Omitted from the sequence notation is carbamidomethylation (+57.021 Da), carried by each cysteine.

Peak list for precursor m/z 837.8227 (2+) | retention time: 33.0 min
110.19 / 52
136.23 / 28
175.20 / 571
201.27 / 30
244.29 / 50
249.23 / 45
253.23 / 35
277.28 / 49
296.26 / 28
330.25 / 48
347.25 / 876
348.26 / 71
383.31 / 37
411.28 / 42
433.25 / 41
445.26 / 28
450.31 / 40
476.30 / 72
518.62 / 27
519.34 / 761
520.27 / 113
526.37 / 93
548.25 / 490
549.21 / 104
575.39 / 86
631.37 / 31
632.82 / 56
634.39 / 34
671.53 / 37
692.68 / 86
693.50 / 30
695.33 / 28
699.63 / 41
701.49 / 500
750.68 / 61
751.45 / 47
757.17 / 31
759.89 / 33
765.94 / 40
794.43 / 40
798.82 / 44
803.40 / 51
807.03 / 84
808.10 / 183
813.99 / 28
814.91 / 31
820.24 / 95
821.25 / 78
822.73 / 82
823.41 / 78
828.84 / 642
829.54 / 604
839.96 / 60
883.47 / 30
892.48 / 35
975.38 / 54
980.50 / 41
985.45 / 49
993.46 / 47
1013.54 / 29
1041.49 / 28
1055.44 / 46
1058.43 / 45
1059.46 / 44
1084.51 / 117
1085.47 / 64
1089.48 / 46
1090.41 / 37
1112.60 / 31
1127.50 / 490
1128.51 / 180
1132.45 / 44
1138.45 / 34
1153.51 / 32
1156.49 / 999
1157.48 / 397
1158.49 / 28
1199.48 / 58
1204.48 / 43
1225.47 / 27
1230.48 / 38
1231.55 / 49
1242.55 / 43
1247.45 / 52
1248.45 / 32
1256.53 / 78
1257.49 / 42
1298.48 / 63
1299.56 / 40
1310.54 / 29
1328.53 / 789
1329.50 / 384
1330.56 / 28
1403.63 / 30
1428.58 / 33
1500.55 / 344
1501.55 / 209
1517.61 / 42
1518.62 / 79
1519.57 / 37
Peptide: SGEHDFGAAFDGDGDR, carrying a sodium ion in place of a proton (+21.982 Da) at an undetermined site - high, 90%
Protein's organism: Homo sapiens | Precursor neutral mass: 1673.631 Da
Peak annotations:
110.19 → imm(H)
175.20 → y1
296.26 → b3
330.25 → y3-NH3
347.25 → y3
433.25 → b4
445.26 → y4-NH3
519.34 → y5
548.25 → b5
549.21 → b5 iso1
634.39 → y6
695.33 → b6
765.94 → y14(2+)
794.43 → y15(2+)
823.41 → b8
828.84 → parent-H2O(2+)
980.50 → y10
1041.49 → b10
1127.50 → y11
1128.51 → y11 iso1
1138.45 → b11-H2O
1156.49 → b11
1157.48 → b11 iso1
1242.55 → y12
1310.54 → b13-H2O
1328.53 → b13
1329.50 → b13 iso1
1500.55 → b15
1501.55 → b15 iso1

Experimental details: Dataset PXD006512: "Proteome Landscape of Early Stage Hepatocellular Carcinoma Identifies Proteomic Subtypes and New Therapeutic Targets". Sample from Homo sapiens. Tissue lysed in T-PER, FASP tryptic digestion, high-pH reversed-phase tip fractionation into 6 fractions; nanoLC (C18, 78 min gradient) on Orbitrap Fusion, label-free DDA with HCD and ion-trap MS2. The proteins underwent trypsin digestion. Precursors were fragmented using HCD; instrument: Orbitrap Fusion. Fragment tolerance: 0.5 m/z.